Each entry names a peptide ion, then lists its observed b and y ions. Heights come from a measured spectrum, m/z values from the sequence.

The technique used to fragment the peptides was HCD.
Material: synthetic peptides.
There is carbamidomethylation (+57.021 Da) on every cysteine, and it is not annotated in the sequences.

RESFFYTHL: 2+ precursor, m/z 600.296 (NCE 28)
132.102	30	y1
269.161	579	y2
370.208	120	y3
415.695	20	b6(2+)
457.724	20	y7(2+)
466.219	60	b7(2+)
520.251	40	b4
533.272	40	y4
534.749	400	b8(2+)
667.320	160	b5
830.383	280	b6
931.431	999	b7
1068.490	30	b8

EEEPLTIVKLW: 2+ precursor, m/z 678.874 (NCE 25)
205.097	350	y1
259.092	330	b2
318.181	230	y2
388.135	340	b3
436.784	20	y7(2+)
446.276	480	y3
485.310	969	y8(2+)
545.345	490	y4
549.832	150	y9(2+)
576.829	40	b10(2+)
598.272	60	b5
658.429	390	y5
699.320	80	b6
759.476	579	y6
812.404	100	b7
872.560	110	y7
911.472	120	b8
969.613	999	y8
1039.567	30	b9
1098.656	140	y9
1152.651	180	b10

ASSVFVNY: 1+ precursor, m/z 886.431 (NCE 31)
159.076	118	b2
182.081	79	y1
246.108	197	b3
296.124	999	y2
345.177	815	b4
395.193	171	y3
492.245	513	b5
542.261	118	y4
591.314	92	b6

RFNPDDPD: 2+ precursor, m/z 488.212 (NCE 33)
231.098	899	y2
304.177	40	b2
346.124	70	y3
418.220	290	b3
515.273	10	b4
558.204	20	y5
630.299	240	b5
745.326	999	b6

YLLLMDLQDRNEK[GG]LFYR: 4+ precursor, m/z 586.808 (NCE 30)
175.119	40	y1
277.155	400	b2
338.182	50	y2
390.239	100	b3
485.251	160	y3
598.335	130	y4
614.637	90	y13(3+)
620.333	110	y8(2+)
652.332	130	y14(3+)
677.847	150	y9(2+)
690.026	80	y15(3+)
741.876	240	y10(2+)
798.418	170	y11(2+)
855.932	559	y12(2+)
921.452	999	y13(2+)
977.994	310	y14(2+)

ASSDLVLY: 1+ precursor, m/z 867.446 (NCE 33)
159.076	180	b2
182.081	40	y1
246.108	20	b3
295.165	120	y2
361.135	729	b4
394.234	10	y3
474.219	999	b5
573.288	549	b6
686.372	60	b7

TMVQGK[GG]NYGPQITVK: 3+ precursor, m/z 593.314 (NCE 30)
147.113	210	y1
233.095	999	b2
246.181	110	y2
332.164	160	b3
343.216	180	y6(2+)
347.229	400	y3
371.727	60	y7(2+)
380.195	10	b6(2+)
453.258	40	y8(2+)
460.222	50	b4
460.313	130	y4
588.372	60	y5
631.349	70	y10(2+)
659.859	250	y11(2+)
685.424	639	y6
723.889	100	y12(2+)
742.446	999	y7
759.382	80	b6
773.423	460	y13(2+)
838.943	30	y14(2+)
873.425	40	b7
905.509	330	y8
1019.552	330	y9
1261.690	30	y10
1318.711	130	y11

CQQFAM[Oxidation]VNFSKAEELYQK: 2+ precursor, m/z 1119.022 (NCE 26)
275.171	642	y2
289.096	714	b2
417.155	714	b3
438.235	856	y3
551.319	714	y4
564.224	500	b4
635.261	500	b5
680.361	571	y5
782.296	428	b6
880.441	500	y7
881.364	571	b7
910.948	214	y15(2+)
974.977	714	y16(2+)
1008.536	143	y8
1045.969	571	b17(2+)
1095.568	500	y9
1142.476	285	b9
1242.636	214	y10
1356.679	999	y11

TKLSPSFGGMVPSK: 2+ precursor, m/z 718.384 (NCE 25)
230.150	555	b2
331.198	777	y3
343.234	333	b3
430.266	444	y4
1006.503	999	y10
1093.535	555	y11
1105.571	444	b11
1206.619	666	y12

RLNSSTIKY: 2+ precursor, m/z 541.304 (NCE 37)
182.081	140	y1
270.192	20	b2
310.176	470	y2
384.235	40	b3
423.260	10	y3
450.767	10	b8(2+)
471.267	60	b4
558.299	130	b5
659.347	999	b6
772.431	569	b7
900.526	60	b8

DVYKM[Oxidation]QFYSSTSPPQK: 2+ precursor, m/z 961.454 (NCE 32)
147.113	40	y1
215.103	90	b2
372.224	230	y3
378.166	70	b3
469.277	999	y4
506.261	50	b4
556.309	130	y5
571.280	90	y10(2+)
653.296	60	b5
744.389	70	y7
772.874	120	y13(2+)
781.355	50	b6
831.421	190	y8
854.406	150	y14(2+)
994.484	170	y9
1141.552	210	y10
1269.611	200	y11
1416.646	130	y12

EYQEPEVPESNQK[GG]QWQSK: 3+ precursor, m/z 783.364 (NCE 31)
147.113	40	y1
234.145	170	y2
293.113	60	b2
362.203	100	y3
421.172	170	b3
459.743	20	y6(2+)
548.283	160	y4
550.214	70	b4
580.794	10	y8(2+)
624.310	50	y9(2+)
676.341	130	y5
688.831	20	y10(2+)
737.358	999	y11(2+)
786.892	210	y12(2+)
875.378	30	b7
899.940	539	y14(2+)
918.479	100	y6
964.461	30	y15(2+)
1046.538	50	y7
1160.581	30	y8
1247.613	90	y9
1376.655	30	y10
1473.708	380	y11
1572.776	10	y12